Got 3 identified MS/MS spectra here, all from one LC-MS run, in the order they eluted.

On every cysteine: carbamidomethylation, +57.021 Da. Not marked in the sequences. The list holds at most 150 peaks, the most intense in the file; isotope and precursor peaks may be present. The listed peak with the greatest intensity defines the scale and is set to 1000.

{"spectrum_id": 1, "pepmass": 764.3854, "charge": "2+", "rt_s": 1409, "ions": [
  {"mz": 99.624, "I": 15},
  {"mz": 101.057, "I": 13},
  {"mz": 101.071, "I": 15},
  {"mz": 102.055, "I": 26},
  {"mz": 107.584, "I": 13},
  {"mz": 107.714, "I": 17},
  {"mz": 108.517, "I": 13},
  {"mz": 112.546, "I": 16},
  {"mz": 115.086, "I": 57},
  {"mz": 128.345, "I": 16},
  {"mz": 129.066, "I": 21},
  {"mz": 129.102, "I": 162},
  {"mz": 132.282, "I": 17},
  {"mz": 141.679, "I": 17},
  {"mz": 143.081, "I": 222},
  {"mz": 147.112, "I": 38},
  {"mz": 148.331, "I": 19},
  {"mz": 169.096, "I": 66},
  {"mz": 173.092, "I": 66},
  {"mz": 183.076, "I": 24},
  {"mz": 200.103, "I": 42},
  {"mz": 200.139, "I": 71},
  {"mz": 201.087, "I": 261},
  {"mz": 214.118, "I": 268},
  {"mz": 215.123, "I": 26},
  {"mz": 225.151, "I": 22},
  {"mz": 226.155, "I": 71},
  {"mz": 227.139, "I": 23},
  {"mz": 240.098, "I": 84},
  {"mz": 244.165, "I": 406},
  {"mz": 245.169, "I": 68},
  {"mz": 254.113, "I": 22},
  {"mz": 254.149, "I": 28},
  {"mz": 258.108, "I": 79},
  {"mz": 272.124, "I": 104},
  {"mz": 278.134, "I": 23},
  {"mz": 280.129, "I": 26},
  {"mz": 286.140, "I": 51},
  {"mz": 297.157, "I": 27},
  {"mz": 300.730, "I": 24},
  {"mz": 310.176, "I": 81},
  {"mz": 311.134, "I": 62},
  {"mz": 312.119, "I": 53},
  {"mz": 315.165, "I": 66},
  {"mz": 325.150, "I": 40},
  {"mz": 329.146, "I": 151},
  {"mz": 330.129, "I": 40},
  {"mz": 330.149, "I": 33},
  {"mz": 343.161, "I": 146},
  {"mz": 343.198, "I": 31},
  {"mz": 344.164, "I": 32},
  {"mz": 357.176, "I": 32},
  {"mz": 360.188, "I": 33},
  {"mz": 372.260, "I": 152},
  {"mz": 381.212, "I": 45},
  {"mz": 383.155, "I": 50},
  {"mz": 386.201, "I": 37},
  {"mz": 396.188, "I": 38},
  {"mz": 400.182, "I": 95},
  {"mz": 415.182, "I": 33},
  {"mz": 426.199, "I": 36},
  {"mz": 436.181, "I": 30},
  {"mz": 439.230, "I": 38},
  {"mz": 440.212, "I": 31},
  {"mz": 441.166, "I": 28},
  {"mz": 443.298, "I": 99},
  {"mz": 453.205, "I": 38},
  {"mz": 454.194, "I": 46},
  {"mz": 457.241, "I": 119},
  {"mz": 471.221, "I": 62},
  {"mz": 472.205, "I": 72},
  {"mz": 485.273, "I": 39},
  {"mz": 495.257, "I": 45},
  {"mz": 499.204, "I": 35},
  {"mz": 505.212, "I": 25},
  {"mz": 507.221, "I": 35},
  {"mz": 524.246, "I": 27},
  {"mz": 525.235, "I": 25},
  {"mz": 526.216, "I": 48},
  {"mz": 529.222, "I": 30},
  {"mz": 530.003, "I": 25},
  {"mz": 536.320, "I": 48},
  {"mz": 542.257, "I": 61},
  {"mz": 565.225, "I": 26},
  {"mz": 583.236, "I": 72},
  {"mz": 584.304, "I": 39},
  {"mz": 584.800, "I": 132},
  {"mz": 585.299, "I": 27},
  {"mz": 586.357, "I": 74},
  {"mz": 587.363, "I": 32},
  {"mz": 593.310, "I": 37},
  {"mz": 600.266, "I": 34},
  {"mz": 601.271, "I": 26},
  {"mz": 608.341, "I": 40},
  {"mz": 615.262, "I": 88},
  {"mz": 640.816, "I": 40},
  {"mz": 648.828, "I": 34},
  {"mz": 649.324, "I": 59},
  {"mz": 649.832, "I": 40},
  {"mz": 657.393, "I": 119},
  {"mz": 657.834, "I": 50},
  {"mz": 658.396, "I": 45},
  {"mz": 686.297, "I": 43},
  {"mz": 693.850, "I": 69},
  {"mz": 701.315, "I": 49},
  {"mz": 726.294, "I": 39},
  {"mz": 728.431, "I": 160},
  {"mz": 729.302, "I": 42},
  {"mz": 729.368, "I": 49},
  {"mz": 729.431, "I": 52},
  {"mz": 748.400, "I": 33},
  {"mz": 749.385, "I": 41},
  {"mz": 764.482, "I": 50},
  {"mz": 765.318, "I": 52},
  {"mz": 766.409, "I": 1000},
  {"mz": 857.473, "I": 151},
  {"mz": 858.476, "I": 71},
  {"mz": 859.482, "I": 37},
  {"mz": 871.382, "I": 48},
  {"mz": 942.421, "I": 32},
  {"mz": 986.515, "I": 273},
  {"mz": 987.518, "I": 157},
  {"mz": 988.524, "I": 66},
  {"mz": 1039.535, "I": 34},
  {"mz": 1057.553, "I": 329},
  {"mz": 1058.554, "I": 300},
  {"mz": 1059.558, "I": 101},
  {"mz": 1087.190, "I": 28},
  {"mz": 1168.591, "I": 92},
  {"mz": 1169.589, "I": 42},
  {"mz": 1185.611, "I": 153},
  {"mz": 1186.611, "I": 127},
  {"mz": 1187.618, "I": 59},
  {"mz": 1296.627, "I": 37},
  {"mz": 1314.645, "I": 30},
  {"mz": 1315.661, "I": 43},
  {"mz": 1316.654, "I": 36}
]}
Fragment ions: 147.112 (y1) | 244.165 (y2) | 372.260 (y3) | 443.298 (y4) | 586.357 (y5) | 657.393 (y6) | 728.431 (y7) | 857.473 (y8) | 986.515 (y9) | 1057.553 (y10) | 1185.611 (y11) | 593.310 (y11²⁺) | 1314.645 (y12) | 657.834 (y12²⁺) | 143.081 (b2) | 214.118 (b3) | 343.161 (b4) | 471.221 (b5) | 542.257 (b6) | 871.382 (b9) | 942.421 (b10) | 129.102 (y1-H2O) | 226.155 (y2-H2O) | 227.139 (y2-NH3) | 1039.535 (y10-H2O) | 1168.591 (y11-NH3) | 584.304 (y11-H2O²⁺) | 584.800 (y11-NH3²⁺) | 648.828 (y12-H2O²⁺) | 649.324 (y12-NH3²⁺) | 325.150 (b4-H2O) | 453.205 (b5-H2O) | 454.194 (b5-NH3) | 524.246 (b6-H2O) | 525.235 (b6-NH3) | 115.086 (a2) | 315.165 (a4) | 173.092 (internal AE-CO) | 183.076 (internal AE-H2O) | 200.103 (internal QA) | 200.139 (internal AK) | 201.087 (internal AE) | 240.098 (internal EQ-H2O) | 254.113 (internal AAE-H2O) | 258.108 (internal EQ) | 272.124 (internal AAE) | 286.140 (internal AAE[Methyl]) | 311.134 (internal AEQ-H2O) | 312.119 (internal AEE-H2O) | 329.146 (internal AEQ) | 330.129 (internal AEE) | 343.198 (internal E[Methyl]AK) | 357.176 (internal AAE[Methyl]A) | 400.182 (internal AAEQ) | 415.182 (internal EAAE[Methyl]) | 101.071 (Q immonium) | 102.055 (E immonium) | 215.123 (b3 isotope) | 245.169 (y2 isotope) | 330.149 (internal AEQ isotope) | 344.164 (b4 isotope) | 585.299 (y11-NH3²⁺ isotope) | 587.363 (y5 isotope) | 649.832 (y12-NH3²⁺ isotope) | 658.396 (y6 isotope) | 729.431 (y7 isotope) | 858.476 (y8 isotope) | 859.482 (y8 2nd isotope) | 987.518 (y9 isotope) | 988.524 (y9 2nd isotope) | 1058.554 (y10 isotope) | 1059.558 (y10 2nd isotope) | 1169.589 (y11-NH3 isotope) | 1186.611 (y11 isotope) | 1187.618 (y11 2nd isotope)
Proposed sequence: AAAEQAEEAAE[Methyl]AKPK
Confidence: fairly confident
Mods: methylation on E11; Elemental formula: C64H106N18O25; Precursor mass error: -0.9 ppm; Bonds covered: 13 of 14; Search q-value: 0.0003; Taxon: Prevotella intermedia

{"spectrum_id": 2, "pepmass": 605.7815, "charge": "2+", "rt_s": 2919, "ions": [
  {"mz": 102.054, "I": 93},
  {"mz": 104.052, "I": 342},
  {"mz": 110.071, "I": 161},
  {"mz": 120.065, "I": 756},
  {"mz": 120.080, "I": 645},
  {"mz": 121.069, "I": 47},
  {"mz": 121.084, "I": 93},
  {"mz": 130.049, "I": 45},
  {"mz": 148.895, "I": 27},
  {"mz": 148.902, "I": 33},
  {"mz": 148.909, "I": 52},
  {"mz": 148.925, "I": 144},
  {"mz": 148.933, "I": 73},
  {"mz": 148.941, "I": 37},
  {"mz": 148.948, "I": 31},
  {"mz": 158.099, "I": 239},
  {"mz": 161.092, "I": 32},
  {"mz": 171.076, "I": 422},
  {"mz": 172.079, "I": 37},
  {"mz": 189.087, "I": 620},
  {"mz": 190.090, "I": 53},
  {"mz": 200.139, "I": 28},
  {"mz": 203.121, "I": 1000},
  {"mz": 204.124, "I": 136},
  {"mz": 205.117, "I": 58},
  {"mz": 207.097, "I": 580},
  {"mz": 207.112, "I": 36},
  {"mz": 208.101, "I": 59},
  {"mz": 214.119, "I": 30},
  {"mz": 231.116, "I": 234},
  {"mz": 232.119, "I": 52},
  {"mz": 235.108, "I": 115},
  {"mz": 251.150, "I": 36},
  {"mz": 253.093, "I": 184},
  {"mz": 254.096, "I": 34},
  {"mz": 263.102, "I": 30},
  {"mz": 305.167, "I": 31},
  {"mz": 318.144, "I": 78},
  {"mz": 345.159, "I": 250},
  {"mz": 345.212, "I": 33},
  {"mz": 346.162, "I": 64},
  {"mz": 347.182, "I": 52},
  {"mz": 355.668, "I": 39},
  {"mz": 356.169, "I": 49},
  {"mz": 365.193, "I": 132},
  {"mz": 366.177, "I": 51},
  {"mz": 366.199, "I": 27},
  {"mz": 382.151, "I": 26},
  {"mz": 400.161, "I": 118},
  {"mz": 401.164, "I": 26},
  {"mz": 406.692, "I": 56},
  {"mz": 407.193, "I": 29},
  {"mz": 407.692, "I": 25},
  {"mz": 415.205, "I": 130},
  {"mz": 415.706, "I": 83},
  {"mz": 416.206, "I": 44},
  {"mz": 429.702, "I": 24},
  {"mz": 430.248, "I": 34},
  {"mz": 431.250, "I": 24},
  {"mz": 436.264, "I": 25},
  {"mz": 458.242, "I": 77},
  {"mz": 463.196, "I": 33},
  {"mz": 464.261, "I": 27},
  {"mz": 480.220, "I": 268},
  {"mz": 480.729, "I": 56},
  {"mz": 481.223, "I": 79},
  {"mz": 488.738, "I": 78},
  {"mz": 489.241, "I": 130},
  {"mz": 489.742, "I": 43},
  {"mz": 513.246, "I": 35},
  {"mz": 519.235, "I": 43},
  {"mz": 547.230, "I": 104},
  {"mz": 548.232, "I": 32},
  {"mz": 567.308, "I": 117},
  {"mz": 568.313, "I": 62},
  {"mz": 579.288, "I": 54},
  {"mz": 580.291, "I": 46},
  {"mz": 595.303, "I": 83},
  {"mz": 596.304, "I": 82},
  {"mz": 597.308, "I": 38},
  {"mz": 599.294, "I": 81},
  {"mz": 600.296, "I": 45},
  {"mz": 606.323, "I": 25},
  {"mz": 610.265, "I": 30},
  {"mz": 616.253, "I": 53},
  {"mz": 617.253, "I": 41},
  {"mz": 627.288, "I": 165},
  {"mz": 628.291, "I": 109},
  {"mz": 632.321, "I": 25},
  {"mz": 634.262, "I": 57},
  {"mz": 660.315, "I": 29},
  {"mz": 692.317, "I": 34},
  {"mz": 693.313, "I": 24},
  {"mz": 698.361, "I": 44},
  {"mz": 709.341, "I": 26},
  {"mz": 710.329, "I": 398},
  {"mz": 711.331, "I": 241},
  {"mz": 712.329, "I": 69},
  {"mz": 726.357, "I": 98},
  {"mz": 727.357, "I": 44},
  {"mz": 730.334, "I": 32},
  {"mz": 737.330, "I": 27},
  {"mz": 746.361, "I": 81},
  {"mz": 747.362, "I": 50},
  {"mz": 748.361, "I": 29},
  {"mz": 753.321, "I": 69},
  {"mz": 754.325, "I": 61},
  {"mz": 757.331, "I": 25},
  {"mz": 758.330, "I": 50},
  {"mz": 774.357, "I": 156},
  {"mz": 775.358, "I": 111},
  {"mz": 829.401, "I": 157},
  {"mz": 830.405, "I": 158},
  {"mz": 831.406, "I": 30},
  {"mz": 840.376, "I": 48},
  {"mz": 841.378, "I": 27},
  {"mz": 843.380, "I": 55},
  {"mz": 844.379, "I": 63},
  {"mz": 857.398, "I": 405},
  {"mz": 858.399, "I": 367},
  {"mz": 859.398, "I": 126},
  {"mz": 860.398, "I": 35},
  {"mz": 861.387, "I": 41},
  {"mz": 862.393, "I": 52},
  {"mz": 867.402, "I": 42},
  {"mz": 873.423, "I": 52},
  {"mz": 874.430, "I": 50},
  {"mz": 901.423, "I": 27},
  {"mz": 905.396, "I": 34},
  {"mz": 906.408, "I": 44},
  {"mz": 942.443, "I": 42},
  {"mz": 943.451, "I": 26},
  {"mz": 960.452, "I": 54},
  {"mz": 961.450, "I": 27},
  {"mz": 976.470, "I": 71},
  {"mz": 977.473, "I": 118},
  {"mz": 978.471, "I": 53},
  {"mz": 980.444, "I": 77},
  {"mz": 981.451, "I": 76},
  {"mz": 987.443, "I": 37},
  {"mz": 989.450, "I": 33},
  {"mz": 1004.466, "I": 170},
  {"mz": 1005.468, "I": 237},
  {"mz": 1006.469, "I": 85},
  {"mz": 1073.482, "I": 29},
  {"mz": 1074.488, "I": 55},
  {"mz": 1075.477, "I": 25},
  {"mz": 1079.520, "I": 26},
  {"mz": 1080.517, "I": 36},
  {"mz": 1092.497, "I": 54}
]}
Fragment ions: 120.065 (y1) | 207.097 (y2) | 753.321 (y6) | 980.444 (y8) | 1079.520 (y9) | 231.116 (b2) | 345.159 (b3) | 458.242 (b4) | 595.303 (b5) | 710.329 (b6) | 355.668 (b6²⁺) | 857.398 (b7) | 1004.466 (b8) | 102.054 (y1-H2O) | 189.087 (y2-H2O) | 692.317 (b6-H2O) | 840.376 (b7-NH3) | 987.443 (b8-NH3) | 1073.482 (b9-H2O) | 203.121 (a2) | 430.248 (a4) | 567.308 (a5) | 829.401 (a7) | 976.470 (a8) | 207.112 (internal FS-CO) | 214.119 (internal VN) | 235.108 (internal FS) | 251.150 (internal LH) | 253.093 (internal HD) | 263.102 (internal DF) | 365.193 (internal NLH) | 366.177 (internal LHD) | 400.161 (internal HDF) | 464.261 (internal VNLH) | 480.220 (internal NLHD) | 513.246 (internal LHDF) | 547.230 (internal HDFF) | 104.052 (M immonium) | 110.071 (H immonium) | 120.080 (F immonium) | 121.069 (y1 isotope) | 121.084 (F immonium isotope) | 190.090 (y2-H2O isotope) | 204.124 (a2 isotope) | 208.101 (y2 isotope) | 232.119 (b2 isotope) | 254.096 (internal HD isotope) | 346.162 (b3 isotope) | 366.199 (internal NLH isotope) | 401.164 (internal HDF isotope) | 481.223 (internal NLHD isotope) | 548.232 (internal HDFF isotope) | 568.313 (a5 isotope) | 711.331 (b6 isotope) | 712.329 (b6 2nd isotope) | 754.325 (y6 isotope) | 830.405 (a7 isotope) | 831.406 (a7 2nd isotope) | 841.378 (b7-NH3 isotope) | 858.399 (b7 isotope) | 859.398 (b7 2nd isotope) | 860.398 (b7 3rd isotope) | 981.451 (y8 isotope)
Proposed sequence: MVNLHDFFST
Confidence: confident
Mods: none; Elemental formula: C55H79N13O16S; Precursor mass error: -0.3 ppm; Bonds covered: 9 of 9; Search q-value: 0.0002

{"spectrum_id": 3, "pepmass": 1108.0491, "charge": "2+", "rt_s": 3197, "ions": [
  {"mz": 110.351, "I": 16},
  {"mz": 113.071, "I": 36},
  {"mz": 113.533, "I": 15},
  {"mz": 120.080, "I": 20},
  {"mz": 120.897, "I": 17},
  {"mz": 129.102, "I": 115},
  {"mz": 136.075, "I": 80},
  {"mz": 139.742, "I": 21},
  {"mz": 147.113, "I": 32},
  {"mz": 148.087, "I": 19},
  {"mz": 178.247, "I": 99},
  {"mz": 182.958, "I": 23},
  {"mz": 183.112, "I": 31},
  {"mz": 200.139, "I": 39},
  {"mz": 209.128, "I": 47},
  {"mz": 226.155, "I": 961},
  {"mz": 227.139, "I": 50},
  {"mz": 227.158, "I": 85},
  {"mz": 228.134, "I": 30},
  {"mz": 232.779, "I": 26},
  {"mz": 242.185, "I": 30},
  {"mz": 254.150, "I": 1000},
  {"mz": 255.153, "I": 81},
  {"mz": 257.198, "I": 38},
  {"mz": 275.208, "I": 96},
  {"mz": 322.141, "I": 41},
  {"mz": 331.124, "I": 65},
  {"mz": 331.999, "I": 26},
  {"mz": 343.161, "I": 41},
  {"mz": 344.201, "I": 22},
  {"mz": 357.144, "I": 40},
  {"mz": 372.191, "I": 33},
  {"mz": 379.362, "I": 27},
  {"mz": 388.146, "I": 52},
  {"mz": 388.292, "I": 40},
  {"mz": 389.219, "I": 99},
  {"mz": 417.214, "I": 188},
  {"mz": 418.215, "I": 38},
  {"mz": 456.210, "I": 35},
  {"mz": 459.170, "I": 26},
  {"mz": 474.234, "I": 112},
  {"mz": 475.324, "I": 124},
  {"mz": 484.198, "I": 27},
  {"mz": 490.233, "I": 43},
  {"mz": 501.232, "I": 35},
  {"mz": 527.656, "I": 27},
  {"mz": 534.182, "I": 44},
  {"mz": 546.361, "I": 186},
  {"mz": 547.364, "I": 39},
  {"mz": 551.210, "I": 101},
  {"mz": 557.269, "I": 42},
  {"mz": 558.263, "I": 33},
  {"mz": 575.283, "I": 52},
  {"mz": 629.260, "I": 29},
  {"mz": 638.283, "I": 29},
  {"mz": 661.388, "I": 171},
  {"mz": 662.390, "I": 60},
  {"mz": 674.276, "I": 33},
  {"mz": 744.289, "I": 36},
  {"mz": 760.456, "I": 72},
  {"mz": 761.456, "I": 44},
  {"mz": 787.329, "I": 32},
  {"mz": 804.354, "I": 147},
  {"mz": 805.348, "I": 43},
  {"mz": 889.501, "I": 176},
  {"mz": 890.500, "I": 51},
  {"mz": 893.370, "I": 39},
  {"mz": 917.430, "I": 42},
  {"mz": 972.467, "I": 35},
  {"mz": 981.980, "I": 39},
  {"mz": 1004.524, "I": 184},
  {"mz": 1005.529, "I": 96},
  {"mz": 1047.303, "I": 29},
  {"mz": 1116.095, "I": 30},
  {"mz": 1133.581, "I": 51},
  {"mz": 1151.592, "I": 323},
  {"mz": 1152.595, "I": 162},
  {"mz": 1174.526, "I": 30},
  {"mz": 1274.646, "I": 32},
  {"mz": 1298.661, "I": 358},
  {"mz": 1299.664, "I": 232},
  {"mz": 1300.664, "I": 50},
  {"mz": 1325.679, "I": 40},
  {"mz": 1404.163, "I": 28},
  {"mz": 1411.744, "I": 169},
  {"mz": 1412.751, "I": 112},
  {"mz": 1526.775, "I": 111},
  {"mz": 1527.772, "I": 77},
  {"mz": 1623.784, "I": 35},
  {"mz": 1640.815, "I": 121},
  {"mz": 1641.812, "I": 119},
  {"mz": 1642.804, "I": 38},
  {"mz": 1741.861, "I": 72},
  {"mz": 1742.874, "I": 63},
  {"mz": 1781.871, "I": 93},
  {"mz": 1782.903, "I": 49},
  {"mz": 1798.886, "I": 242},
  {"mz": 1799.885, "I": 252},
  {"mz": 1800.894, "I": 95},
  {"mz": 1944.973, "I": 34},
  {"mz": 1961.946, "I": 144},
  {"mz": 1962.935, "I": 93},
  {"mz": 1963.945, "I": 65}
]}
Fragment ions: 147.113 (y1) | 275.208 (y2) | 388.292 (y3) | 475.324 (y4) | 546.361 (y5) | 661.388 (y6) | 760.456 (y7) | 889.501 (y8) | 1004.524 (y9) | 1151.592 (y10) | 1298.661 (y11) | 1411.744 (y12) | 1526.775 (y13) | 1640.815 (y14) | 1741.861 (y15) | 1798.886 (y16) | 1961.946 (y17) | 254.150 (b2) | 417.214 (b3) | 474.234 (b4) | 575.283 (b5) | 804.354 (b7) | 917.430 (b8) | 129.102 (y1-H2O) | 257.198 (y2-H2O) | 1133.581 (y10-H2O) | 1623.784 (y14-NH3) | 1781.871 (y16-NH3) | 972.467 (y17-H2O²⁺) | 557.269 (b5-H2O) | 787.329 (b7-NH3) | 113.071 (a1) | 226.155 (a2) | 389.219 (a3) | 242.185 (internal IK) | 322.141 (internal YGT) | 331.124 (internal TND) | 343.161 (internal NDL) | 388.146 (internal GTND) | 459.170 (internal DEVD) | 490.233 (internal NDLF) | 120.080 (F immonium) | 136.075 (Y immonium) | 227.158 (a2 isotope) | 255.153 (b2 isotope) | 418.215 (b3 isotope) | 547.364 (y5 isotope) | 662.390 (y6 isotope) | 761.456 (y7 isotope) | 890.500 (y8 isotope) | 1005.529 (y9 isotope) | 1152.595 (y10 isotope) | 1299.664 (y11 isotope) | 1300.664 (y11 2nd isotope) | 1412.751 (y12 isotope) | 1527.772 (y13 isotope) | 1641.812 (y14 isotope) | 1642.804 (y14 2nd isotope) | 1742.874 (y15 isotope) | 1799.885 (y16 isotope) | 1800.894 (y16 2nd isotope) | 1962.935 (y17 isotope) | 1963.945 (y17 2nd isotope)
Proposed sequence: [Delta:H(2)C(2)]-NLYGTNDLFFDEVDASIKK
Confidence: fairly confident
Mods: an acetaldehyde adduct on the N-terminus; Precursor mass error: -0.4 ppm; Bonds covered: 17 of 18; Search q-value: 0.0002

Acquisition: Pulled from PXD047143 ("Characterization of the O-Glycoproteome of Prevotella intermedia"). The sample derives from Prevotella intermedia ATCC 25611 = DSM 20706. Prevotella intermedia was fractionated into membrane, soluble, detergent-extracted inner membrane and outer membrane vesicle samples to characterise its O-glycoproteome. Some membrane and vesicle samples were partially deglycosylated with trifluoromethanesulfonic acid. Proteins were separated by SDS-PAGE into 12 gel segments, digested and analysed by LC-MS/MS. Sample details: strain: ATCC 25611. The digesting enzyme was trypsin. Mass spectrometer used: Orbitrap Fusion Lumos.